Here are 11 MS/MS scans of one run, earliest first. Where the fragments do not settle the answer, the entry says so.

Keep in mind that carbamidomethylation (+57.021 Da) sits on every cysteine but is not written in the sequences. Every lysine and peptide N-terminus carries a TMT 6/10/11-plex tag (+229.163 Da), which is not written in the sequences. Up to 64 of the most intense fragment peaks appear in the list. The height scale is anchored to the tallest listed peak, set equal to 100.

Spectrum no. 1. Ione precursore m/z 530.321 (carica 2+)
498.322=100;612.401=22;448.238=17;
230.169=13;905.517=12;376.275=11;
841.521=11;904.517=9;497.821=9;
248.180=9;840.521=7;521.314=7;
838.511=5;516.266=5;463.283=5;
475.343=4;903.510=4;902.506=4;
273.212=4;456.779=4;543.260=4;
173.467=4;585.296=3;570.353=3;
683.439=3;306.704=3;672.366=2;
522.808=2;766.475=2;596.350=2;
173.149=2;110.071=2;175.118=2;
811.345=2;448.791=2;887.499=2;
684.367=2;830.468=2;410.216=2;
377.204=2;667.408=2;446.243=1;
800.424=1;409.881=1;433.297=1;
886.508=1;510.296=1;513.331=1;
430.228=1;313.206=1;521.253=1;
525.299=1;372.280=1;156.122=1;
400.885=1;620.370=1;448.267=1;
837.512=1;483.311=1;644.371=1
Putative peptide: unidentified
Precursor neutral mass: 1058.627 Da

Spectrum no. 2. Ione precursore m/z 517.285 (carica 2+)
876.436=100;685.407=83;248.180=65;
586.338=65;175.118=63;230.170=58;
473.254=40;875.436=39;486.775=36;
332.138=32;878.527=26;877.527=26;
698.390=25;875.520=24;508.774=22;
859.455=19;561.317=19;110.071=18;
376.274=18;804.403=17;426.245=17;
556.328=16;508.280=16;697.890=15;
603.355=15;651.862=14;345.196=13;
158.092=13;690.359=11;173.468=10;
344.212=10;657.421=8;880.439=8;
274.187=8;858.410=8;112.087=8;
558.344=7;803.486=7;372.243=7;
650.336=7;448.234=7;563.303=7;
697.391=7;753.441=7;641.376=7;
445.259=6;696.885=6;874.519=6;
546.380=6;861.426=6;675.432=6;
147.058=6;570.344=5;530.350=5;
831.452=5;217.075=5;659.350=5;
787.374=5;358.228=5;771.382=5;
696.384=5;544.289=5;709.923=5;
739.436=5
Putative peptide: unassigned
Precursor neutral mass: 1032.555 Da

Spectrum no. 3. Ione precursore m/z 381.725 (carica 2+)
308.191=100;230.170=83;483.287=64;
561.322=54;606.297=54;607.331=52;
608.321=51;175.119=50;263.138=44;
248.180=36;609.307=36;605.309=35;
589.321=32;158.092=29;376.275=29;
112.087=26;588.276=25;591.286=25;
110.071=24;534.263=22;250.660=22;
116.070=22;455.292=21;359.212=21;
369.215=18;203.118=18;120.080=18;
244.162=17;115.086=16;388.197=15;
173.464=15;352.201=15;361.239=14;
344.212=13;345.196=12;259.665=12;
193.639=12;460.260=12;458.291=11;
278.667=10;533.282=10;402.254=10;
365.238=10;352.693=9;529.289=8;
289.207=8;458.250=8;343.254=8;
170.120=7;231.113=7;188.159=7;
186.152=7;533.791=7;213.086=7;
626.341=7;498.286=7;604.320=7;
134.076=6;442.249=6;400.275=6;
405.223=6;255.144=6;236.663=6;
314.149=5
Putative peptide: unidentified
Precursor neutral mass: 761.435 Da

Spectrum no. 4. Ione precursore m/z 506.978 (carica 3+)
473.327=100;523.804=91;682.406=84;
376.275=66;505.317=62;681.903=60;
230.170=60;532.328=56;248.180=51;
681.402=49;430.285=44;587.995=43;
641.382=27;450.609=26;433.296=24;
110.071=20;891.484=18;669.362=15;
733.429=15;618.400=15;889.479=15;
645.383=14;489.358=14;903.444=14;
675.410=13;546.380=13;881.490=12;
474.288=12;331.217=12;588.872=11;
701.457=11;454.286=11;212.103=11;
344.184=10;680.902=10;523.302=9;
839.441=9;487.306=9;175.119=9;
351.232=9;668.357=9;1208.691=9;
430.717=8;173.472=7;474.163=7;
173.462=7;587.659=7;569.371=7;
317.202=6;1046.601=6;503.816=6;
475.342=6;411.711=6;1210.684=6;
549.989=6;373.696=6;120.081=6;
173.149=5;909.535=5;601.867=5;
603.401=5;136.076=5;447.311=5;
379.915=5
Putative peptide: unknown
Precursor neutral mass: 1517.912 Da

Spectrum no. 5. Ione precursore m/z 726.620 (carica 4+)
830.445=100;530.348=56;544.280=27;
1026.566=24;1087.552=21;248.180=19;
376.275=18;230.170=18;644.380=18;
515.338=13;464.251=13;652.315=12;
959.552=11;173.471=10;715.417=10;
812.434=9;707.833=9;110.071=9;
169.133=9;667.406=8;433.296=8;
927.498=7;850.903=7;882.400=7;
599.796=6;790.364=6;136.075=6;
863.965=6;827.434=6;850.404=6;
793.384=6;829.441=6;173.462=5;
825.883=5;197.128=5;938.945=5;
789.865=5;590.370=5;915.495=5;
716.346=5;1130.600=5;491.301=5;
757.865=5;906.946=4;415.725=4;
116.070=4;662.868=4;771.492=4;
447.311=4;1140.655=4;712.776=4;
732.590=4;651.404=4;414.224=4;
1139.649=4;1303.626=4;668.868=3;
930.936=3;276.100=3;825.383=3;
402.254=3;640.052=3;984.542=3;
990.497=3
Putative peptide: unknown
Precursor neutral mass: 2902.451 Da

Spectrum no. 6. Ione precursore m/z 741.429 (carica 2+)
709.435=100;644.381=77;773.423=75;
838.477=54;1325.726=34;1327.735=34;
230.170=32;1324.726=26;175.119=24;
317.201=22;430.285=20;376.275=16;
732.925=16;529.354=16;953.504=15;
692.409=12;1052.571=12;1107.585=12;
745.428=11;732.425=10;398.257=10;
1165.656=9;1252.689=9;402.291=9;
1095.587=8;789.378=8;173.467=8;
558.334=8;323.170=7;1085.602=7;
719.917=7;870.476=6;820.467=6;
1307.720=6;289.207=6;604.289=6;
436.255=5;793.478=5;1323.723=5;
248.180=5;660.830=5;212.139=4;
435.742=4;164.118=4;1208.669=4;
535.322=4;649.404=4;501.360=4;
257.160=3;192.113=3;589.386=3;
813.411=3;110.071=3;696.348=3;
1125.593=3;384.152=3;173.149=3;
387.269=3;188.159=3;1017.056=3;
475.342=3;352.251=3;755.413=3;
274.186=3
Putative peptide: no peptide assigned
Precursor neutral mass: 1480.843 Da

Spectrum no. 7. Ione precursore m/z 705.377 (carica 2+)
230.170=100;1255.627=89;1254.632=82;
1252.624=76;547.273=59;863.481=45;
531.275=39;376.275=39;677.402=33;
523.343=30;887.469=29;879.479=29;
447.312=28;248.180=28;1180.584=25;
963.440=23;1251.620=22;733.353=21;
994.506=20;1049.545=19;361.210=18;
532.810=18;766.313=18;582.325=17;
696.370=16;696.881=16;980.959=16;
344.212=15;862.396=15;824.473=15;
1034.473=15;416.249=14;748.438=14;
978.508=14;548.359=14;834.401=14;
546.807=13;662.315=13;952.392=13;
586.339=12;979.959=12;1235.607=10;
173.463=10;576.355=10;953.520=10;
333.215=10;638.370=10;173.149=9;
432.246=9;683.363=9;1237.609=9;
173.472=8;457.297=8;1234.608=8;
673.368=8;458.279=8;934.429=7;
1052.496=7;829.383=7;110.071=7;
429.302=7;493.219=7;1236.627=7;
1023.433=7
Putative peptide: MADWTEAK 0.95
Elemental formula: C57[13C]8H102N12[15N]2O18S
Calculated monoisotopic mass: 1408.7426 Da
Precursor neutral mass: 1408.739 Da
Order taken from the database: none
Peaks accounted for:
- cleaved tag, 230.17
- a1, 333.22
- b1, 361.21
- y1, 376.28
- y2-H2O, 429.30
- b2, 432.25
- y2, 447.31
- b3, 547.27
- y3, 576.36
- y4, 677.40
- p-H2O 2+, 696.37
- b4, 733.35
- b5, 834.40
- y5, 863.48
- b6, 963.44
- y6, 978.51
- b7, 1034.47
- y7, 1049.55
Apparently also in the isolation window: NIESVDFK [z=2] - b2 457.30, y2 523.34, b3 586.34, y3 638.37, b4 673.37, y5 824.47, b6 887.47

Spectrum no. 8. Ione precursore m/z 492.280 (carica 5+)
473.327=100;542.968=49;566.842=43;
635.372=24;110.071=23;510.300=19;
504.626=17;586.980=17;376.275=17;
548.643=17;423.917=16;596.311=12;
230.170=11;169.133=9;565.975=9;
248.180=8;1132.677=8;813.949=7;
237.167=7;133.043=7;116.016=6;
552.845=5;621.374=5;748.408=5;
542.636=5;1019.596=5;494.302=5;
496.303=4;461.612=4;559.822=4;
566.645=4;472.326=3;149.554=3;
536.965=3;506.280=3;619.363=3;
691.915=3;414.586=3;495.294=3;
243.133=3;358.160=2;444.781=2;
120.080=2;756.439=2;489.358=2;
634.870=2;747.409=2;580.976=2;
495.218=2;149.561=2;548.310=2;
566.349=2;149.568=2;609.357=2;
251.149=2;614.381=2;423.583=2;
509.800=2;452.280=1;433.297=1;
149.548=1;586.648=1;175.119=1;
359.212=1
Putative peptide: unknown
Precursor neutral mass: 2456.364 Da

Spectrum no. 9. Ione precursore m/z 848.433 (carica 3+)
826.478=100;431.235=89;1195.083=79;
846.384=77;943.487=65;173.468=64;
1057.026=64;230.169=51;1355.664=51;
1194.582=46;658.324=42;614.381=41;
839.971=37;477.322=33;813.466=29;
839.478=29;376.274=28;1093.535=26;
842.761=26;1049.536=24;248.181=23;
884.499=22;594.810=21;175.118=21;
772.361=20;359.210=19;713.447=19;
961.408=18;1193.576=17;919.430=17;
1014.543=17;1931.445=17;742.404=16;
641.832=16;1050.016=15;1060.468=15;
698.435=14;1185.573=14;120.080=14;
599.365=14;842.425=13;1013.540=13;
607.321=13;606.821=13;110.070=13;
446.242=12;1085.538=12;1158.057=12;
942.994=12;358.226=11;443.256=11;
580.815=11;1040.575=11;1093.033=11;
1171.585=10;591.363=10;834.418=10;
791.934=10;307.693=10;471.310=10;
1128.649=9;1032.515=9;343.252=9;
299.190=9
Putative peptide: no reliable match
Precursor neutral mass: 2542.277 Da

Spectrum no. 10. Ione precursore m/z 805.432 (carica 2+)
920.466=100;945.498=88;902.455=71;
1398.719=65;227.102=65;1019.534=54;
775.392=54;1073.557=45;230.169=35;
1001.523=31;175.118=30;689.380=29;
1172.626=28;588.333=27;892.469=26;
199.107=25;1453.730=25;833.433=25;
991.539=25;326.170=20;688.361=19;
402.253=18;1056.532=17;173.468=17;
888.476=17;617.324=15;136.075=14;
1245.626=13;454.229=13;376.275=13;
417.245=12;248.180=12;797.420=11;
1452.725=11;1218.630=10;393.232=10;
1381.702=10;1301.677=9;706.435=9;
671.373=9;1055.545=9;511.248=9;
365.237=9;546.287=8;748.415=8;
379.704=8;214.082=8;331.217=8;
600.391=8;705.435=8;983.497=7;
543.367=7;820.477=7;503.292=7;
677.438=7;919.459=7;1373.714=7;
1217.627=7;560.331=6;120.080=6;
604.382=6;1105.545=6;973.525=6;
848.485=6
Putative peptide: unassigned
Precursor neutral mass: 1608.849 Da
Some peaks fit a peptide that may have been co-isolated: TAWTSGSVPEVQGLSAAELER [z=3] - y1 175.12, b2 402.25, y3 417.25, y4 546.29, b3 588.33, y5 617.32, y6 688.36, b4 689.38, y7 775.39, b6 833.43, y8 888.48, b7 920.47, y9 945.50, b8 1019.53, y10 1073.56, y11 1172.63, b10 1245.63, y12 1301.68, y13 1398.72

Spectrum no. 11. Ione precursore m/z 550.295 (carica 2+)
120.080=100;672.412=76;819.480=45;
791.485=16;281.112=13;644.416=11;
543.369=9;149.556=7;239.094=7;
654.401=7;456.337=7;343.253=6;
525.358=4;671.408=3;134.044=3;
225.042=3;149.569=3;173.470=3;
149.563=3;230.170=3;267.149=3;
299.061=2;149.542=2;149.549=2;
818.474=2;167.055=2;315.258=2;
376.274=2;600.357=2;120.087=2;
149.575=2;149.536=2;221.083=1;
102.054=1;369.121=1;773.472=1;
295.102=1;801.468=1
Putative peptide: unknown
Precursor neutral mass: 1098.575 Da

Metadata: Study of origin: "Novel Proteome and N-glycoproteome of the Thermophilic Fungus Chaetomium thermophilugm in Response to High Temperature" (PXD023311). In terms of species, the sample is from Thermochaetoides thermophila. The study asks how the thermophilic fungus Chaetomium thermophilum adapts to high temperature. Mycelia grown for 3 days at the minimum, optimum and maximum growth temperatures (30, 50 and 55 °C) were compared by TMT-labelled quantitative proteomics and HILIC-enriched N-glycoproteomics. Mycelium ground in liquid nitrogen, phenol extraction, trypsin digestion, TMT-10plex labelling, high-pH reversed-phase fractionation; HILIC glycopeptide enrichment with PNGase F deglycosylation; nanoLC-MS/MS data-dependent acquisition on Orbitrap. Sample details: strain: CGMCC 3.17990; material: mycelium; medium: CCM medium; time: 3 days growth; temperature: 30, 50 and 55 °C mixed in one TMT set; fraction: 16. Digestion protease: trypsin. Mass spectrometer Q Exactive Plus, fragmentation HCD.